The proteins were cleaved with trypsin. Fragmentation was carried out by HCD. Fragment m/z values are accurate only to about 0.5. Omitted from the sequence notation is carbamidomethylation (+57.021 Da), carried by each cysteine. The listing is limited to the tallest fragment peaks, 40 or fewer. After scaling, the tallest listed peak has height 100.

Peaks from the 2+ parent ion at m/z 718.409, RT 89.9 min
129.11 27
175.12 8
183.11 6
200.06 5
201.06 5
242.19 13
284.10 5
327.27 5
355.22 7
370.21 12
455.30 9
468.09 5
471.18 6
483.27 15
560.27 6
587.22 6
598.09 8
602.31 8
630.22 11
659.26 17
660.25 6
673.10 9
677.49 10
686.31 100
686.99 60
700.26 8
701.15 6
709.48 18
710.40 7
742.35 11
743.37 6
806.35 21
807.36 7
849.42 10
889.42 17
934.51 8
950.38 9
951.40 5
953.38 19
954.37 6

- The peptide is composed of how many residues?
  Length: 14 residues.

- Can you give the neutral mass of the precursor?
  With 1.00728 as the proton mass, (m/z − 1.00728) × 2 = 1434.803 Da.

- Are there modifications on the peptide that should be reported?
  Yes, the peptide bears oxidation on M8.

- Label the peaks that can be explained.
  175.12 y1+, 183.11 b2-NH3+, 200.06 b2+, 327.27 y3-H2O+, 370.21 b4+, 455.30 a5+, 483.27 b5+, 602.31 y6+, 630.22 b6+, 709.48 precursor-H2O++, 806.35 y8+, 807.36 y8+ iso1, 953.38 y9+, 954.37 y9+ iso1

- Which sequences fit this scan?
  KAGLLFGM(+15.99)GLSGIR, 0.99

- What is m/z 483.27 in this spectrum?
  What appears at m/z 483.27 is b5+, namely the first 5 residues (KAGLL), charge 1+.